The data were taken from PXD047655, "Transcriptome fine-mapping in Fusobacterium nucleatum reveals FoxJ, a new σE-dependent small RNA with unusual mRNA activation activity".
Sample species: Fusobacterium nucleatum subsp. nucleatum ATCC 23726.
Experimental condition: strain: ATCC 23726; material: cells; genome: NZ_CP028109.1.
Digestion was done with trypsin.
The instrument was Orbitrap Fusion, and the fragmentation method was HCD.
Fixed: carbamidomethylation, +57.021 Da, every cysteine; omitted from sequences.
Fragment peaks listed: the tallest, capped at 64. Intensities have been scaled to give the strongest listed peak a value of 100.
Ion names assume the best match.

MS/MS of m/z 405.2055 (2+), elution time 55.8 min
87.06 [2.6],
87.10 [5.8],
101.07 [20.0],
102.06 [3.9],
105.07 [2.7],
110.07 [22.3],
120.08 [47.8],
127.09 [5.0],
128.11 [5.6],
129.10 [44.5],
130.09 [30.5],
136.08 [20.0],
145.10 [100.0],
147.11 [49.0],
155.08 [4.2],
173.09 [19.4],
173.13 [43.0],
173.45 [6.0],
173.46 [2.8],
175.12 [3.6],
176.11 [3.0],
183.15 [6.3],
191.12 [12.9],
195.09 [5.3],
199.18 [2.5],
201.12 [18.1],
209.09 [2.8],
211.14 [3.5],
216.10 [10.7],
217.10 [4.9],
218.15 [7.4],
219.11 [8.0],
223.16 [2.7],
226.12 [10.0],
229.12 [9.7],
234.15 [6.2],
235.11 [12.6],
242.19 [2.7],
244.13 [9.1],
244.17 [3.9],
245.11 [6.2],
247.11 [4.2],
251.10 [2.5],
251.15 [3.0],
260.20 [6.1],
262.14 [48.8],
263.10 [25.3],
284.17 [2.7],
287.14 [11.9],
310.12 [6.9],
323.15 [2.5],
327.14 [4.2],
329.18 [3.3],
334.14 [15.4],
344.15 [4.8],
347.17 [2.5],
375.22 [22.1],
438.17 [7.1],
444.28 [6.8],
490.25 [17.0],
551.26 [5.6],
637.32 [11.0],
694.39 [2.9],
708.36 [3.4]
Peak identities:
a2 145.10
y1 147.11
y2 262.14
imm. F 120.08
y1-H2O 129.10
y1-NH3 130.09
internal FD 263.10
y3 375.22
b2 173.09
internal DL-CO 201.12
y4 490.25
internal AFD 334.14
internal AF-CO 191.12
internal FD-CO 235.11
y5 637.32
internal DL 229.12
y2-H2O 244.13
internal AF 219.11
y2-NH3 245.11
internal DLD 344.15
b2-H2O 155.08
y6 708.36
Candidate: TAFDLDK
Posterior probability: 0.99
PTMs: none
Precursor mass error: -0.3 ppm
From protein: DNA gyrase subunit A (gyrA, D5RE79)
Position in protein: 361-367
Precursor neutral mass: 808.396 Da
Residues the ladder does not order: none